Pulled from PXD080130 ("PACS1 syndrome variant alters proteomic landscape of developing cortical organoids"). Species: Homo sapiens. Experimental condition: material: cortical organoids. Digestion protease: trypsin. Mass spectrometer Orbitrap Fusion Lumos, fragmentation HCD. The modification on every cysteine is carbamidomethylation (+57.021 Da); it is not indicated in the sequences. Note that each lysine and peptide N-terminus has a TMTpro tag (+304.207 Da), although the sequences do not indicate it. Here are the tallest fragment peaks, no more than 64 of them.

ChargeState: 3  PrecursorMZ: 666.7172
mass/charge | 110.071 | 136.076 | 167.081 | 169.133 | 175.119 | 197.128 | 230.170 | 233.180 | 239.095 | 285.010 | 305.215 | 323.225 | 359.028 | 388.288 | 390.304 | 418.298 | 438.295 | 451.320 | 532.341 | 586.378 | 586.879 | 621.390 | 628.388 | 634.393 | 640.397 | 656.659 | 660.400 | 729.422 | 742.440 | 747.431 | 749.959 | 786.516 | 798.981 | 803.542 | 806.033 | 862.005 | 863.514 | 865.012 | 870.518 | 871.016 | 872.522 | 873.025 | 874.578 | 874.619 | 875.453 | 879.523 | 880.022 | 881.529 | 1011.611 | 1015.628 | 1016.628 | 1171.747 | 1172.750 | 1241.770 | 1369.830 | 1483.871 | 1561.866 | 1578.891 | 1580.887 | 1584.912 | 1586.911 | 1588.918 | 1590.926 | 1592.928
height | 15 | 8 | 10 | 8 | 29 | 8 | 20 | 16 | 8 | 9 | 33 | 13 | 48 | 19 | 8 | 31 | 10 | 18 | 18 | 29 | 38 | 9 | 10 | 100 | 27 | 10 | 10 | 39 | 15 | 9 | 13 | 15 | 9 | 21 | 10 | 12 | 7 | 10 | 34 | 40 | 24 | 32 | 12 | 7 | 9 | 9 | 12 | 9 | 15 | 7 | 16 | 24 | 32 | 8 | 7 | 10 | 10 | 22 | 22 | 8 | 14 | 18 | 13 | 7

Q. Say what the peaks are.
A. 175.119 [y1] | 803.542 [y4] | 874.578 [y5] | 1171.747 [y8] | 586.378 [y8++] | 418.298 [b1] | 532.341 [b2] | 660.400 [b3] | 786.516 [y4-NH3] | 729.422 [b4-H3PO4] | 390.304 [a1] | 305.215 [cleaved tag] | 586.879 [y8++ 13C] | 1172.750 [y8 13C]

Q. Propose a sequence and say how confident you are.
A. {"LNQS(+79.97)PSLAPVKR": "99%"}

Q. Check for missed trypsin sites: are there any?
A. Missed cleavages: 1; C-terminal to K11.